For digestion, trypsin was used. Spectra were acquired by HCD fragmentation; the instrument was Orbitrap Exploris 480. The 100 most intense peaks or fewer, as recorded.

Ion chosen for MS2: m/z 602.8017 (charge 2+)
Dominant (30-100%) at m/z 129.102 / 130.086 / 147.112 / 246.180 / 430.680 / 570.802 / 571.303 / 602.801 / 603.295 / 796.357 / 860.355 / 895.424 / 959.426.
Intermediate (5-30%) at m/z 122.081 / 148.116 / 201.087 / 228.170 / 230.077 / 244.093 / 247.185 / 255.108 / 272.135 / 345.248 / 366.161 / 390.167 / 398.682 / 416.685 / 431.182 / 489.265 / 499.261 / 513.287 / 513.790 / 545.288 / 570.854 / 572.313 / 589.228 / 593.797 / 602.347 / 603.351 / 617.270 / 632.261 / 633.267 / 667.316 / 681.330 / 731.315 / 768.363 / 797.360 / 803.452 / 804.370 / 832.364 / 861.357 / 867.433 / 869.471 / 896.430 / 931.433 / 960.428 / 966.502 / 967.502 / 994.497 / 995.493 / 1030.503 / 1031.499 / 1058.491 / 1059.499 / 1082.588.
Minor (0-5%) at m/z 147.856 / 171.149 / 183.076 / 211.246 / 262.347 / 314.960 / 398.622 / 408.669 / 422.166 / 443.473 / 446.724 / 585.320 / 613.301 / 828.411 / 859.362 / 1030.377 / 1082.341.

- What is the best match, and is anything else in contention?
  * DRPTM[Oxidation]NEVVK [99%]

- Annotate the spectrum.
  precursor-CH4SO 2+ (570.802), y1 (147.112), b7 (860.355), y1-H2O (129.102), precursor 2+ (602.801), y2 (246.180), y1-NH3 (130.086), b8 (959.426), b7-CH4SO (796.357), b8-CH4SO (895.424), precursor-CH4SO 2+ M+1 (571.303), b7 2+ (430.680), b6 (731.315), b7 M+1 (861.357), b9 (1058.491), b2-NH3 (255.108), b9-CH4SO (994.497), y9-CH4SO 2+ (513.287), b2 (272.135), a9 (1030.503), b5 (617.270), b7-CH4SO M+1 (797.360), b6-CH4SO (667.316), y9 2+ (545.288), a8 (931.433), y8-CH4SO (869.471), b8 M+1 (960.428), b6 2+ (366.161), NE internal (244.093), b8-CH4SO M+1 (896.430), b9 M+1 (1059.499), precursor-H2O 2+ (593.797), PTM[Oxidation]NE internal (589.228), b9-CH4SO M+1 (995.493), b7 2+ M+1 (431.182), y9-CH4SO 2+ M+1 (513.790), a9 M+1 (1031.499), a7 (832.364), y3 (345.248), y2-H2O (228.170), y1 M+1 (148.116), y2 M+1 (247.185), b7-NH3 2+ (422.166)

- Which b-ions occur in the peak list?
  b2, b5, b6, b7, b8 and b9.

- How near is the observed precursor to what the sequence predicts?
  A theoretical m/z of 602.8032 puts the error at -2.4 ppm.

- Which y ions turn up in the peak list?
  y1, y2, y3 and y9.

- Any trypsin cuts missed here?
  None.